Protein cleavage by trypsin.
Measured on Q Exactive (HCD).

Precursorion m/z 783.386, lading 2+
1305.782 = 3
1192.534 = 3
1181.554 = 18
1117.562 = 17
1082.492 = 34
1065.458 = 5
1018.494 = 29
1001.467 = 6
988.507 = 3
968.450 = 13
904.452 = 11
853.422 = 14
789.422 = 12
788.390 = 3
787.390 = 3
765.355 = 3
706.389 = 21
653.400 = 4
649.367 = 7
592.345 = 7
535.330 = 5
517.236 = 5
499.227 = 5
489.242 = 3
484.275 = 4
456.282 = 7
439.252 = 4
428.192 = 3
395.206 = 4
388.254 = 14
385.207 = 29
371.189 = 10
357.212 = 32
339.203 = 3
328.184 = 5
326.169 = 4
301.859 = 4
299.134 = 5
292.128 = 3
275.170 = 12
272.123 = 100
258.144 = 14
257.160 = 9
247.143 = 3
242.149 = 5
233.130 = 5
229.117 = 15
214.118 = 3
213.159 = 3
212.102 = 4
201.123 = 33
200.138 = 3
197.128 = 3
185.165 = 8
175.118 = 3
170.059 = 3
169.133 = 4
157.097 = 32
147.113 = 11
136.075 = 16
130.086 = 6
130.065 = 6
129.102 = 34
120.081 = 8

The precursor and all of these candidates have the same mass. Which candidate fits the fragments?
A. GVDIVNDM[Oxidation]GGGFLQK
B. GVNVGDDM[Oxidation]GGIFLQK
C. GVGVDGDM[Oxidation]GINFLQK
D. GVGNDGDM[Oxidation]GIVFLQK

It is A, GVDIVNDM[Oxidation]GGGFLQK. b and y ions matched to peaks: 14 for A, 5 for B, 7 for C and 6 for D.

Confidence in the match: 0.99
What each peak is: 272.123 is b3, 1082.492 is y10, 129.102 is a2, 201.123 is internal DI-CO, 357.212 is a4, 157.097 is b2, 1018.494 is y10-CH4SO, 385.207 is b4, 706.389 is y7, 1181.554 is y11, 1117.562 is y11-CH4SO, 229.117 is internal DI, 853.422 is y8, 388.254 is y3, 258.144 is y2-NH3, 968.450 is y9, 789.422 is y8-CH4SO, 275.170 is y2, 147.113 is y1, 904.452 is y9-CH4SO, 257.160 is y2-H2O, 185.165 is internal IV-CO, 120.081 is imm(F), 649.367 is y6, 456.282 is a5, 592.345 is y5, 130.086 is y1-NH3, 328.184 is internal VDI, 1065.458 is y10-NH3, 242.149 is internal LQ, 484.275 is b5, 214.118 is internal VN, 213.159 is internal IV